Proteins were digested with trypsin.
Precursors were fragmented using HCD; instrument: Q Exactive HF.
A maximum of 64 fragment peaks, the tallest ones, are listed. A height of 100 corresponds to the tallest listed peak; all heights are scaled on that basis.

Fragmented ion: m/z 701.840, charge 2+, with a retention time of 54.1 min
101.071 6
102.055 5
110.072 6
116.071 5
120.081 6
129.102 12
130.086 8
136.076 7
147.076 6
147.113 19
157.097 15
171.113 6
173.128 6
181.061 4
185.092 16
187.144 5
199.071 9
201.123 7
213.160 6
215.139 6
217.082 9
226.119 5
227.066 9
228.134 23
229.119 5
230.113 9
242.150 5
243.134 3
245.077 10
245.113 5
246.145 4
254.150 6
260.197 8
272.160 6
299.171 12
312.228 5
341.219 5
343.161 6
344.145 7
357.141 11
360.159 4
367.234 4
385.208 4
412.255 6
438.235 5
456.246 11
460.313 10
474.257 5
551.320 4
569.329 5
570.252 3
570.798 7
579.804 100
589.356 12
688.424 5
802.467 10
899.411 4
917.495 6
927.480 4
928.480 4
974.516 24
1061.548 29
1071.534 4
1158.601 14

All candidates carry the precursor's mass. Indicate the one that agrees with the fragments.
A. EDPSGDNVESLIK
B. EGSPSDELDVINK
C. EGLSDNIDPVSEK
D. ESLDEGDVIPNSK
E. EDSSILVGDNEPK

Answer: A

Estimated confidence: very strong, 99%
Marked peaks: 147.11 -> y1, 260.20 -> y2, 460.31 -> y4, 589.36 -> y5, 688.42 -> y6, 802.47 -> y7, 917.50 -> y8, 974.52 -> y9, 1061.55 -> y10, 1158.60 -> y11, 579.80 -> y11^2+, 245.08 -> b2, 129.10 -> y1-18, 130.09 -> y1-17, 570.80 -> y11-18^2+, 227.07 -> b2-18, 102.06 -> a1, 217.08 -> a2, 157.10 -> internal PS-28, 173.13 -> internal SL-28, 185.09 -> internal PS, 201.12 -> internal SL, 229.12 -> internal VE, 343.16 -> internal NVE, 357.14 -> internal DPSG, 570.25 -> internal PSGDNV